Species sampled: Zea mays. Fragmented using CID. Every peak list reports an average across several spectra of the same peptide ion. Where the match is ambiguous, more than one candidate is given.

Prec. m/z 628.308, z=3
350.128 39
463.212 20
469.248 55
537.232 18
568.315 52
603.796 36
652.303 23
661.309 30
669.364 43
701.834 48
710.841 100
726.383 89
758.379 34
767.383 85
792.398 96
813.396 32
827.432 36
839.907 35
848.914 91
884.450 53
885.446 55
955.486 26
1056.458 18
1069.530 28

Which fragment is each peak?
469.248	y3 +FFR
568.315	y4 +V
669.364	y5 +T
726.383	y6 +G
827.432	y7 +T
884.450	y8 +G
955.486	y9 +A
1069.530	y10 +N
603.796	y11^2 +H
661.309	y12^2 +D
710.841	y13^2 +V
767.383	y14^2 +I
848.914	y15^2 +Y
350.128	b3 +GEY
463.212	b4 +I
1056.458	b10
652.303	y12-18^2
701.834	y13-18^2
758.379	y14-18^2
839.907	y15-18^2
885.446	y8 13C

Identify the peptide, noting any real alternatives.
GEYIVDHNAGTGTVFFR
Estimated confidence: 99%